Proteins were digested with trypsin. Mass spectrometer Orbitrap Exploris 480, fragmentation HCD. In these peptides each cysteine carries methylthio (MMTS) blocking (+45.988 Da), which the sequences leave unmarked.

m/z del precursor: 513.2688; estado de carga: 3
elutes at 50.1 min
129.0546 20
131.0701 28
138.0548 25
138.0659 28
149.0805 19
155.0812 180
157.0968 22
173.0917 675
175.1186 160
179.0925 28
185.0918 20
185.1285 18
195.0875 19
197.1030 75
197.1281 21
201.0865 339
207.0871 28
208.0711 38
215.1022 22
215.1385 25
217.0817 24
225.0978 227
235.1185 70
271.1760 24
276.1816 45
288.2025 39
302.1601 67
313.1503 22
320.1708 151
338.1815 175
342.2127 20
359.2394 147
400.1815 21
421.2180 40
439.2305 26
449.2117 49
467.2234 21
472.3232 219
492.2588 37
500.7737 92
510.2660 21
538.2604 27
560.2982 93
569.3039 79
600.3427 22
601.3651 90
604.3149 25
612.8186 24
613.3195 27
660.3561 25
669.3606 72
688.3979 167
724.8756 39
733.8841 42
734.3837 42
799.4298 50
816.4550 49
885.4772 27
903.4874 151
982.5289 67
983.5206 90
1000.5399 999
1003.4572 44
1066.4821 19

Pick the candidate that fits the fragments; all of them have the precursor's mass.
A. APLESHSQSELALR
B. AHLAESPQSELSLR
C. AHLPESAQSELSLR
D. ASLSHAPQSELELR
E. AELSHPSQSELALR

AELSHPSQSELALR, option E. Matched ions (b and y): 10 for A, 3 for B, 4 for C, 3 for D and 17 for E.

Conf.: secure, 99%
What each peak is: 157.0968 int(PS-CO) | 173.0917 a2 | 175.1186 y1 | 185.0918 int(PS) | 185.1285 int(LA) | 197.1030 int(SH-CO) | 201.0865 b2 | 207.0871 int(SH-H2O) | 217.0817 int(SE) | 225.0978 int(SH) | 235.1185 int(HP) | 271.1760 y2-NH3 | 288.2025 y2 | 313.1503 int(PSQ) | 320.1708 int(LSH-H2O) | 338.1815 int(LSH) | 342.2127 y3-NH3 | 359.2394 y3 | 400.1815 int(PSQS) | 467.2234 int(ELSH) | 472.3232 y4 | 492.2588 y9-NH3++ | 500.7737 y9++ | 510.2660 a5 | 538.2604 b5 | 560.2982 y10-H2O++ | 569.3039 y10++ | 601.3651 y5 | 612.8186 y11++ | 613.3195 y11++ 13C | 660.3561 y12-H2O++ | 669.3606 y12++ | 688.3979 y6 | 724.8756 y13-H2O++ | 733.8841 y13++ | 734.3837 y13++ 13C | 799.4298 y7-NH3 | 816.4550 y7 | 885.4772 y8-H2O | 903.4874 y8 | 982.5289 y9-H2O | 983.5206 y9-NH3 | 1000.5399 y9 | 1066.4821 b10